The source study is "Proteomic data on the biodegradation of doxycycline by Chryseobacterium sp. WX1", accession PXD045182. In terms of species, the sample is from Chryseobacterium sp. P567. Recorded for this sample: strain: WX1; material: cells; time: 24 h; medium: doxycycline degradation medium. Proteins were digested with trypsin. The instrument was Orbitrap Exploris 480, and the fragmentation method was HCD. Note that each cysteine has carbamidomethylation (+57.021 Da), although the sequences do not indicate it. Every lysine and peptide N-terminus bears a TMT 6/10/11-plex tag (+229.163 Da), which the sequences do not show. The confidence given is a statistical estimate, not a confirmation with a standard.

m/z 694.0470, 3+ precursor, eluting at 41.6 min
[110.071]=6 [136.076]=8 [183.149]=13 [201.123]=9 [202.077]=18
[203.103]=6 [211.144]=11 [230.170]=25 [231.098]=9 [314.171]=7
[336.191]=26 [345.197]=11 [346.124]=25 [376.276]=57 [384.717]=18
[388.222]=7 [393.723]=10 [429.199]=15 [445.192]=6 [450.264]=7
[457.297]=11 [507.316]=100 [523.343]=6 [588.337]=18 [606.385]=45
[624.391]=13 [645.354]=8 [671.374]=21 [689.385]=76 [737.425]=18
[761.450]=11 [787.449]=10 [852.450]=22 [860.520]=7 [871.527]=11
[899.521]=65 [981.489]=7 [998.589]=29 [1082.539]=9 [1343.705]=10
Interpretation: LNMTPIVTEDMVMK, confident, 99%
Error: +0.4 ppm
Order not shown by the fragments: L1-N2, P5-I6
Peaks accounted for: y1 376.276, y2 507.316, y3 606.385, y4 737.425, y5 852.450, y6 981.489, y7 1082.539, b2 457.297, b3 588.337, b4 689.385, b6 899.521, b7 998.589, b10 1343.705, b4-H2O 671.374, a6 871.527, internal PI-CO 183.149, internal VT 201.123, internal TE-CO 203.103, internal PI 211.144, internal TE 231.098, internal TED 346.124, internal VTED 445.192, intact tag 230.170